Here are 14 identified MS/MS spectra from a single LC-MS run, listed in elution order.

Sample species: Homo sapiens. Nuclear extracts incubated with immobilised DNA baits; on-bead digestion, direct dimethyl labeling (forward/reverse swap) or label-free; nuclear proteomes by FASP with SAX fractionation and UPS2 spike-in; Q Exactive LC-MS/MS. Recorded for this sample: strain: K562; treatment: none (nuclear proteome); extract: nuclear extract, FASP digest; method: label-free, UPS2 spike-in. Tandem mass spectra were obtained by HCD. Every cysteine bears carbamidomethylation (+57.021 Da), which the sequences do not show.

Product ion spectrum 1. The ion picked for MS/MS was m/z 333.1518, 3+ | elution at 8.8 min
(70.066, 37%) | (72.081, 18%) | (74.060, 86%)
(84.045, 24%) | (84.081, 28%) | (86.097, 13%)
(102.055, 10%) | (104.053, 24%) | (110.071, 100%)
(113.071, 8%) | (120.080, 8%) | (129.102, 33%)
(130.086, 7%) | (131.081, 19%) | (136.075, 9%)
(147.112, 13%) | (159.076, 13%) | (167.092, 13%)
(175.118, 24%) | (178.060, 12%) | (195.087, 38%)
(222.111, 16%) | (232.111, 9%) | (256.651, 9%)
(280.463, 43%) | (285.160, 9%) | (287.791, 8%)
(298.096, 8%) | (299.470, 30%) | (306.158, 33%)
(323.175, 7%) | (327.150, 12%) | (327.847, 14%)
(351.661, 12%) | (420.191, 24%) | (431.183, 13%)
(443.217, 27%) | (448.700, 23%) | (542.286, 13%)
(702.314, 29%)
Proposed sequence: TGHCVHMR
Confidence in the match: very high, 99%
Formula: C39H64N16O11S2
Interpreted peaks: 175.118 -> y1; 306.158 -> y2; 443.217 -> y3; 222.111 -> y3^2; 542.286 -> y4; 702.314 -> y5; 351.661 -> y5^2; 420.191 -> y6^2; 280.463 -> y6^3; 448.700 -> y7^2; 299.470 -> y7^3; 159.076 -> b2; 74.060 -> a1; 131.081 -> a2; 327.150 -> precursor-H2O^3; 167.092 -> internal GH-CO; 195.087 -> internal GH; 298.096 -> internal HC; 72.081 -> immonium V; 104.053 -> immonium M; 110.071 -> immonium H

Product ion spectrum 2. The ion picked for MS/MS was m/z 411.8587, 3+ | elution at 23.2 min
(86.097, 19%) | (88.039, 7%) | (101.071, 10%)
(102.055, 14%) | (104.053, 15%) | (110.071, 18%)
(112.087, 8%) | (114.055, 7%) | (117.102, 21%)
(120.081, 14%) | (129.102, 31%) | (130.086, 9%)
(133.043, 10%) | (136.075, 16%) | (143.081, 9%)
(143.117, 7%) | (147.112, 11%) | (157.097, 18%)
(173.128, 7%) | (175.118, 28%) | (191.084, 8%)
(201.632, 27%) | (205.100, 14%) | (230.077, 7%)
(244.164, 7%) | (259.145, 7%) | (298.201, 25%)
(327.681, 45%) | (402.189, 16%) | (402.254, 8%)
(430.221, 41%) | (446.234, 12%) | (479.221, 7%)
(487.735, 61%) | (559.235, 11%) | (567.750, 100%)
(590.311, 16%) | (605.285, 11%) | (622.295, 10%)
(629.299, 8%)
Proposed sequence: VCDNVEDARR
Confidence in the match: very high, 99%
Formula: C47H80N18O19S
Protein match: Structural maintenance of chromosomes protein 1A (SMC1A, Q14683)
Residues: 618-627
Interpreted peaks: 175.118 -> y1; 402.254 -> y3; 201.632 -> y3^2; 259.145 -> y4^2; 430.221 -> y7^2; 487.735 -> y8^2; 567.750 -> y9^2; 629.299 -> y5-NH3; 479.221 -> y8-NH3^2; 559.235 -> y9-NH3^2; 230.077 -> internal DN; 88.039 -> immonium D; 102.055 -> immonium E; 112.087 -> immonium R-NH3; 133.043 -> immonium C(cam)

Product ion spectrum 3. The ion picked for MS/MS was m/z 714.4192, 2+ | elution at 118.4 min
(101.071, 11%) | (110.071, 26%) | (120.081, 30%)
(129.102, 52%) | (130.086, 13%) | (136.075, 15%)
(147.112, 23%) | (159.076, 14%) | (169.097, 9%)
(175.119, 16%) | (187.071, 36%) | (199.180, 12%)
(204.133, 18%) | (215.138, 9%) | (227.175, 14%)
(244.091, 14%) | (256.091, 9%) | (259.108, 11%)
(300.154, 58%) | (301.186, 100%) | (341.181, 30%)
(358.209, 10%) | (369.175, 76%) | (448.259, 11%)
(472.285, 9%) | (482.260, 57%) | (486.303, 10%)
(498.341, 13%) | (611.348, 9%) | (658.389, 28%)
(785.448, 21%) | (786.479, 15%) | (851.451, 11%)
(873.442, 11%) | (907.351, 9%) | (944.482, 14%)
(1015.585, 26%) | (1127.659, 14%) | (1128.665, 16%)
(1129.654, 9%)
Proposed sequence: GELLTQKPLFPGK
Confidence in the match: very high, 99%
Formula: C67H110N16O18
Protein match: Cyclin-dependent kinase 11B (CDK11B, P21127)
Residues: 629-641
Interpreted peaks: 147.112 -> y1; 204.133 -> y2; 301.186 -> y3; 448.259 -> y4; 658.389 -> y6; 786.479 -> y7; 1015.585 -> y9; 1128.665 -> y10; 187.071 -> b2; 300.154 -> b3; 129.102 -> y1-H2O; 130.086 -> y1-NH3; 159.076 -> a2; 199.180 -> internal LL-CO; 215.138 -> internal LT; 227.175 -> internal LL; 358.209 -> internal TQK; 486.303 -> internal KPLF; 101.071 -> immonium Q; 120.081 -> immonium F

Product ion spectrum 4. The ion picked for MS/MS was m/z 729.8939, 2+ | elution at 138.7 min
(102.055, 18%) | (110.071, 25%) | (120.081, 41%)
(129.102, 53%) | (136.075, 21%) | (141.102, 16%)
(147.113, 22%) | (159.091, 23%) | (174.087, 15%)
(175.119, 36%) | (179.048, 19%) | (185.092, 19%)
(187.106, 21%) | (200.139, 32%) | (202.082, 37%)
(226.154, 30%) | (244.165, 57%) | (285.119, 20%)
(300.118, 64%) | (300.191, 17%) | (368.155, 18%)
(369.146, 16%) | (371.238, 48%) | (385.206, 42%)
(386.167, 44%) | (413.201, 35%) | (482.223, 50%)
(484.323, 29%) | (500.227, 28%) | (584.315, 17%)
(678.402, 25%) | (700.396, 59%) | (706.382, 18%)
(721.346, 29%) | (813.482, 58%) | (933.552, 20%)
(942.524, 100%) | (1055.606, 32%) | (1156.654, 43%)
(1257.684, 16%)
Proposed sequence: NSTTIEISELPVR
Confidence in the match: very high, 99%
Formula: C62H107N17O23
Protein match: DNA topoisomerase 2-alpha (TOP2A, P11388)
Residues: 917-929
Interpreted peaks: 175.119 -> y1; 371.238 -> y3; 484.323 -> y4; 700.396 -> y6; 813.482 -> y7; 942.524 -> y8; 1055.606 -> y9; 1156.654 -> y10; 202.082 -> b2; 285.119 -> b3-H2O; 386.167 -> b4-H2O; 174.087 -> a2; 102.055 -> immonium E

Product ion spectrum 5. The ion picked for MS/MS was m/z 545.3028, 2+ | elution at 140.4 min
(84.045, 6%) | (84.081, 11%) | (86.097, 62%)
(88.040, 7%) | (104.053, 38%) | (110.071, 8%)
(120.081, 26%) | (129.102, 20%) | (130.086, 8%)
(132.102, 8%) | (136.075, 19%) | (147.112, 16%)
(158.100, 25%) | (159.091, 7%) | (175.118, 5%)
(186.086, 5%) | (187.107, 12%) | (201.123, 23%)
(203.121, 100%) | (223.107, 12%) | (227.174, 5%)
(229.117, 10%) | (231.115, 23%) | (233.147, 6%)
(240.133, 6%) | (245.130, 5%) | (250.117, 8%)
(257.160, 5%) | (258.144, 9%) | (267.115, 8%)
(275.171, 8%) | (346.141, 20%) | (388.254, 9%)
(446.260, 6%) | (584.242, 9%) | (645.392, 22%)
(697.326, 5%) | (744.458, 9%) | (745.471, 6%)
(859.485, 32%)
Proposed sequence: MVDVGSLLQK
Confidence in the match: very high, 99%
Formula: C47H84N12O15S
Protein match: Cell division cycle and apoptosis regulator protein 1 (CCAR1, Q8IX12)
Residues: 1031-1040
Interpreted peaks: 147.112 -> y1; 275.171 -> y2; 388.254 -> y3; 645.392 -> y6; 744.458 -> y7; 859.485 -> y8; 231.115 -> b2; 346.141 -> b3; 129.102 -> y1-H2O; 130.086 -> y1-NH3; 257.160 -> y2-H2O; 258.144 -> y2-NH3; 203.121 -> a2; 201.123 -> internal SL; 227.174 -> internal LL; 84.045 -> immonium Q-NH3; 84.081 -> immonium K-NH3; 86.097 -> immonium L/I; 88.040 -> immonium D; 104.053 -> immonium M

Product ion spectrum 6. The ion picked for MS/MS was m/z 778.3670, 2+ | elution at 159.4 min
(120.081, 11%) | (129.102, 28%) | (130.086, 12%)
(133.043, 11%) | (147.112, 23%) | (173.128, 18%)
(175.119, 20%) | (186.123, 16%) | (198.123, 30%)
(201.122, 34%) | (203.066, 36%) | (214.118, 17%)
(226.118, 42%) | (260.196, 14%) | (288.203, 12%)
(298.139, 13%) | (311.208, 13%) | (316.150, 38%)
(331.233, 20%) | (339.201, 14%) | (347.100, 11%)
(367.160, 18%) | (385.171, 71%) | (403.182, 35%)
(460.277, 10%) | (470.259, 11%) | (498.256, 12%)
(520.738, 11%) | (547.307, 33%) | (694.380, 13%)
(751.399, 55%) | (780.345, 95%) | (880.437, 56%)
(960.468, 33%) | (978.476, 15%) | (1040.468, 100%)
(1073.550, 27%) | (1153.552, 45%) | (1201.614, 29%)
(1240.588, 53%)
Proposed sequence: SDLSLCEGFSEALK
Confidence in the match: very high, 99%
Formula: C66H106N16O25S
Protein match: Coiled-coil-helix-coiled-coil-helix domain-containing protein 10, mitochondrial (CHCHD10, Q8WYQ3)
Residues: 117-130
Interpreted peaks: 147.112 -> y1; 260.196 -> y2; 331.233 -> y3; 460.277 -> y4; 547.307 -> y5; 694.380 -> y6; 751.399 -> y7; 880.437 -> y8; 1040.468 -> y9; 520.738 -> y9^2; 1153.552 -> y10; 1240.588 -> y11; 203.066 -> b2; 316.150 -> b3; 403.182 -> b4; 129.102 -> y1-H2O; 130.086 -> y1-NH3; 298.139 -> b3-H2O; 385.171 -> b4-H2O; 498.256 -> b5-H2O; 173.128 -> internal LS-CO; 201.122 -> internal LS; 347.100 -> internal CEG; 120.081 -> immonium F; 133.043 -> immonium C(cam)

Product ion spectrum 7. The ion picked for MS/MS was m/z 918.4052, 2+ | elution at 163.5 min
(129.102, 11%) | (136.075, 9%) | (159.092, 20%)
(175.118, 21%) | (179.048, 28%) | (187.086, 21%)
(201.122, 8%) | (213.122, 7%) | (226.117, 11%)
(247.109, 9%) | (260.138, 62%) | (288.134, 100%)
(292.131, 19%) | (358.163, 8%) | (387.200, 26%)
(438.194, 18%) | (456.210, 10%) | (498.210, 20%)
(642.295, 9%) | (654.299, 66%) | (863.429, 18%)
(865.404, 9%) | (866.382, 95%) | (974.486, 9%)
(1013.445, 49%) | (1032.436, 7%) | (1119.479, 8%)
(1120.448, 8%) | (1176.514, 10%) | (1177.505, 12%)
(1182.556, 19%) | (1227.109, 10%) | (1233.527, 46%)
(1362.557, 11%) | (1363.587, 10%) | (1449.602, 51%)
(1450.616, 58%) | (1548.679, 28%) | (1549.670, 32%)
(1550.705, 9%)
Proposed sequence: TWVSEGYFPDGVYCR
Confidence in the match: very high, 99%
Formula: C84H114N20O25S
Protein match: CD2 antigen cytoplasmic tail-binding protein 2 (CD2BP2, O95400)
Residues: 306-320
Interpreted peaks: 175.118 -> y1; 498.210 -> y3; 654.299 -> y5; 866.382 -> y7; 1013.445 -> y8; 1176.514 -> y9; 1233.527 -> y10; 1449.602 -> y12; 1548.679 -> y13; 288.134 -> b2; 387.200 -> b3; 260.138 -> a2; 136.075 -> immonium Y; 159.092 -> immonium W; 1450.616 -> y12 isotope; 1549.670 -> y13 isotope

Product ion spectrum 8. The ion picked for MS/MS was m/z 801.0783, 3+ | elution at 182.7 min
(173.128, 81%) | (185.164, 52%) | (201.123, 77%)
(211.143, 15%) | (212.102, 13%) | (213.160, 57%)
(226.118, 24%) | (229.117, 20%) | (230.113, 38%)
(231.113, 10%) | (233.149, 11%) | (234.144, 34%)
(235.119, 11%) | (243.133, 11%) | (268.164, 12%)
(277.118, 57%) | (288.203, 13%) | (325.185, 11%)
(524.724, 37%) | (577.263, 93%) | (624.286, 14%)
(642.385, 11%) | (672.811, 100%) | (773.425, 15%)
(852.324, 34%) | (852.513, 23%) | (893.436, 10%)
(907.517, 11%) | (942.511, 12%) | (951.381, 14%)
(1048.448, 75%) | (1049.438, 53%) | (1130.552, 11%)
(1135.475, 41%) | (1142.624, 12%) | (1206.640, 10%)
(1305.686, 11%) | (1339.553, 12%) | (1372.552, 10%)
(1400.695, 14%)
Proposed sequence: IVVDKSPLPLGFSPVCDPMDSK
Confidence in the match: high, 90%
Formula: C107H173N25O33S2
Protein match: Multivesicular body subunit 12A (MVB12A, Q96EY5)
Residues: 75-96
Interpreted peaks: 234.144 -> y2; 577.263 -> y5; 852.324 -> y7; 951.381 -> y8; 1048.448 -> y9; 524.724 -> y9^2; 1135.475 -> y10; 1339.553 -> y12; 213.160 -> b2; 642.385 -> b6; 852.513 -> b8; 185.164 -> a2; 211.143 -> internal PL; 268.164 -> internal PLG

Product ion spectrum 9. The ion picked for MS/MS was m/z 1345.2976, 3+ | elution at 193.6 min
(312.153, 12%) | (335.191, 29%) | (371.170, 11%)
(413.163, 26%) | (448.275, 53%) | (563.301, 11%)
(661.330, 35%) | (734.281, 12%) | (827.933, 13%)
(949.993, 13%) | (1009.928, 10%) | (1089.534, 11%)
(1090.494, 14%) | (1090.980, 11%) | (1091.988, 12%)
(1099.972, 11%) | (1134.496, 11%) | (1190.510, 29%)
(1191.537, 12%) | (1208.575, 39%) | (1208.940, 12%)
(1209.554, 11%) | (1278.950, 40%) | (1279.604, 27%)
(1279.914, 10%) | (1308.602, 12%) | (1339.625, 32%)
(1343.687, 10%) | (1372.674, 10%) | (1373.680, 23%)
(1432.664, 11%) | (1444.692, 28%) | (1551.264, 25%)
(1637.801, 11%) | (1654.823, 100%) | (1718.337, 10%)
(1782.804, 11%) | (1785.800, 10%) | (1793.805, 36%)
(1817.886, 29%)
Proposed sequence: [Acetyl]-ASPDWGYDDKNGPEQWSKLYPIANGNNQSPVDIKTS
Confidence in the match: high, 90%
Formula: C178H261N47O61
Protein match: Carbonic anhydrase 1 (CA1, P00915)
Residues: 2-37
Interpreted peaks: 335.191 -> y3; 448.275 -> y4; 563.301 -> y5; 1373.680 -> y13; 1444.692 -> y14; 1654.823 -> y16; 827.933 -> y16^2; 1817.886 -> y17; 1343.687 -> y24^2; 1718.337 -> y31^2; 413.163 -> b4; 1190.510 -> b20^2; 1793.805 -> b32^2; 1637.801 -> y16-NH3; 1099.972 -> b19-H2O^2; 1339.625 -> precursor-NH3^3; 312.153 -> internal PVD

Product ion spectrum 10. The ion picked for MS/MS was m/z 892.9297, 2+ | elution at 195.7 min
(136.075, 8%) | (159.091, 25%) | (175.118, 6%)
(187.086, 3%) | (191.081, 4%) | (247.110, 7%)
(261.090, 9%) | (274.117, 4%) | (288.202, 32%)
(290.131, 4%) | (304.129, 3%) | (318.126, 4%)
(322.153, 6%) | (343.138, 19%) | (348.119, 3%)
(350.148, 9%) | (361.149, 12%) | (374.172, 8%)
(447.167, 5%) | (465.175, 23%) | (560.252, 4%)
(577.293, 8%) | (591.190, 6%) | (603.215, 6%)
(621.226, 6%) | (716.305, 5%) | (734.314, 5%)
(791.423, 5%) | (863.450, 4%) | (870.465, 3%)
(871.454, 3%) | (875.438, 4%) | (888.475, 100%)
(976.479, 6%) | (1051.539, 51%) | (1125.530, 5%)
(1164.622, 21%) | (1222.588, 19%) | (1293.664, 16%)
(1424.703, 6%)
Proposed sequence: SSWMELYPTISSDIR
Confidence in the match: very high, 99%
Formula: C79H121N19O26S
Protein match: Pre-mRNA-processing factor 40 homolog A (PRPF40A, O75400)
Residues: 631-645
Interpreted peaks: 175.118 -> y1; 288.202 -> y2; 577.293 -> y5; 791.423 -> y7; 888.475 -> y8; 1051.539 -> y9; 1164.622 -> y10; 1293.664 -> y11; 1424.703 -> y12; 361.149 -> b3; 621.226 -> b5; 734.314 -> b6; 870.465 -> y8-H2O; 871.454 -> y8-NH3; 343.138 -> b3-H2O; 716.305 -> b6-H2O; 261.090 -> internal ME; 274.117 -> internal SW; 290.131 -> internal WM-CO; 318.126 -> internal WM; 374.172 -> internal MEL; 447.167 -> internal WME; 560.252 -> internal WMEL; 136.075 -> immonium Y; 159.091 -> immonium W

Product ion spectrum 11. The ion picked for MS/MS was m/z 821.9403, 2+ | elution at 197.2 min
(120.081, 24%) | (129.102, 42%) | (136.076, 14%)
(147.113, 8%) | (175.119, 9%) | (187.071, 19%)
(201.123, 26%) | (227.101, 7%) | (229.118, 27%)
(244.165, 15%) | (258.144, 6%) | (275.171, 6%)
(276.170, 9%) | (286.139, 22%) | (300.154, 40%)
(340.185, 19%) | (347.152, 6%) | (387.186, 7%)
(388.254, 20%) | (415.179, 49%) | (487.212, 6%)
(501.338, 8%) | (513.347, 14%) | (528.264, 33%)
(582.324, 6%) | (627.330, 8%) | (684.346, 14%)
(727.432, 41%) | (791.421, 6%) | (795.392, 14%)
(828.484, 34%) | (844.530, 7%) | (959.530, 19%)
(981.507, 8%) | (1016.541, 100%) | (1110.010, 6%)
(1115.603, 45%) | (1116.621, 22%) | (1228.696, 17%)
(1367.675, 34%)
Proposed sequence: DLGELVGMTPEIIQK
Confidence in the match: very high, 99%
Formula: C72H123N17O24S
Protein match: Pre-mRNA-processing factor 19 (PRPF19, Q9UMS4)
Residues: 161-175
Interpreted peaks: 147.113 -> y1; 275.171 -> y2; 388.254 -> y3; 501.338 -> y4; 727.432 -> y6; 828.484 -> y7; 959.530 -> y8; 1016.541 -> y9; 1115.603 -> y10; 1228.696 -> y11; 229.118 -> b2; 286.139 -> b3; 415.179 -> b4; 528.264 -> b5; 627.330 -> b6; 684.346 -> b7; 129.102 -> y1-H2O; 201.123 -> a2; 258.144 -> a3; 387.186 -> a4; 187.071 -> internal GE; 227.101 -> internal PE; 300.154 -> internal LGE; 340.185 -> internal PEI

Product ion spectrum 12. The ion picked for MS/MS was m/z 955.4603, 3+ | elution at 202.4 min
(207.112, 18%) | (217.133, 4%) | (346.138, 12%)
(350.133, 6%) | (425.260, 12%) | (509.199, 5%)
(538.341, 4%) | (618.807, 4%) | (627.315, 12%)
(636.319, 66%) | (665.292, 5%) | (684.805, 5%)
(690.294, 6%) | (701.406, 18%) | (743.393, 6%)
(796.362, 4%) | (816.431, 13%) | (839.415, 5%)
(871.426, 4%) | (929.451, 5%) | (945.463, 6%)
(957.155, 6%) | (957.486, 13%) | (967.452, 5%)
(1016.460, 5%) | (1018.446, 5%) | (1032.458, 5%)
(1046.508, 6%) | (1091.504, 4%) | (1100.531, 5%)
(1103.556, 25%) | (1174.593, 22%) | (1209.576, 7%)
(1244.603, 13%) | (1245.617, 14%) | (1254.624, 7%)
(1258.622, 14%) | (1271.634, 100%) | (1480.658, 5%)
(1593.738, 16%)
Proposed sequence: SFDPFADATKGDDLLPAGTEDYIHIR
Confidence in the match: high, 90%
Formula: C128H190N32O43
Protein match: Eukaryotic translation initiation factor 1b (EIF1B, O60739)
Residues: 9-34
Interpreted peaks: 425.260 -> y3; 538.341 -> y4; 701.406 -> y5; 816.431 -> y6; 945.463 -> y7; 1046.508 -> y8; 1103.556 -> y9; 1174.593 -> y10; 1271.634 -> y11; 636.319 -> y11^2; 1100.531 -> y20^2; 350.133 -> b3; 665.292 -> b6; 1480.658 -> b14; 1593.738 -> b15; 1254.624 -> y11-NH3; 627.315 -> y11-H2O^2; 1016.460 -> b20-NH3^2; 207.112 -> a2

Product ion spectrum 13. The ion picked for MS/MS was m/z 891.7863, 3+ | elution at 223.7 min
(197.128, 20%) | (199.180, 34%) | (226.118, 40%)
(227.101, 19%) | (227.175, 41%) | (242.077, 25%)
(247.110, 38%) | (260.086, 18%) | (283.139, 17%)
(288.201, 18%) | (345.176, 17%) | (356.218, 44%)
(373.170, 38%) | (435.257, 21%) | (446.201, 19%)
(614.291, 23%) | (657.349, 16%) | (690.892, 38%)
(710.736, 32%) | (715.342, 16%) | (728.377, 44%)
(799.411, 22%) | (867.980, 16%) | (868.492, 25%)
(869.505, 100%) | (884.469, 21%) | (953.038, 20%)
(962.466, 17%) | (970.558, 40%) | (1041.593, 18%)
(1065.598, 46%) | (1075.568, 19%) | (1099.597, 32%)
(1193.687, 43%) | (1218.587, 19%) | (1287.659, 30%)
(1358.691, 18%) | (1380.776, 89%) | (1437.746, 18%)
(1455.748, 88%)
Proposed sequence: DSGLITPGGFSSVPAGMETPELIELR
Confidence in the match: high, 90%
Formula: C117H189N29O40S
Protein match: Splicing factor 3B subunit 2 (SF3B2, Q13435)
Residues: 742-767
Interpreted peaks: 288.201 -> y2; 869.505 -> y7; 435.257 -> y7^2; 970.558 -> y8; 1099.597 -> y9; 1287.659 -> y11; 1358.691 -> y12; 1455.748 -> y13; 728.377 -> y13^2; 260.086 -> b3; 373.170 -> b4; 1218.587 -> b13; 1437.746 -> y13-H2O; 242.077 -> b3-H2O; 345.176 -> a4; 197.128 -> internal VP; 199.180 -> internal LI-CO; 226.118 -> internal PAG; 227.101 -> internal PE; 227.175 -> internal LI; 356.218 -> internal ELI; 446.201 -> internal PGGFS

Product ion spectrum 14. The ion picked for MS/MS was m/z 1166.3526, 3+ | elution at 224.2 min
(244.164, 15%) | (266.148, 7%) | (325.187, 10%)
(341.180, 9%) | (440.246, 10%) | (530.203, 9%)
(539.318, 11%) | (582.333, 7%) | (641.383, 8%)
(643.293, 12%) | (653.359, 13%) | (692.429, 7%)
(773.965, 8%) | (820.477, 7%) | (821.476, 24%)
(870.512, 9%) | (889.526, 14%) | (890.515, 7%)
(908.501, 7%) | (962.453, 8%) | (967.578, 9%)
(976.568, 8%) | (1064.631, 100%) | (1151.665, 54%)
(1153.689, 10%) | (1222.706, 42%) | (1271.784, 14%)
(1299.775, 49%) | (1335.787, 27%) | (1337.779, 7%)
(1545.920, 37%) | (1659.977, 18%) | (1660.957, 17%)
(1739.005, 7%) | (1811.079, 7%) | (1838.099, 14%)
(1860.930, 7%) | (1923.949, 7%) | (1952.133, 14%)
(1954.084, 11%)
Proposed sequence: GVTPARPPIPVTIPSVGVVNPILASPPTLGLLEPK
Confidence in the match: high, 90%
Formula: C163H274N40O44
Protein match: Poly(U)-binding-splicing factor PUF60 (PUF60, Q9UHX1)
Residues: 382-416
Interpreted peaks: 244.164 -> y2; 967.578 -> y9; 1064.631 -> y10; 1151.665 -> y11; 1222.706 -> y12; 1335.787 -> y13; 1545.920 -> y15; 1659.977 -> y16; 582.333 -> b6; 889.526 -> b9; 1299.775 -> b13; 820.477 -> b17^2; 1739.005 -> b18; 1838.099 -> b19; 1952.133 -> b20; 976.568 -> b20^2; 821.476 -> y16-H2O^2; 641.383 -> b13-H2O^2; 1271.784 -> a13; 325.187 -> internal NPI; 341.180 -> internal PSVG; 440.246 -> internal PSVGV; 539.318 -> internal PSVGVV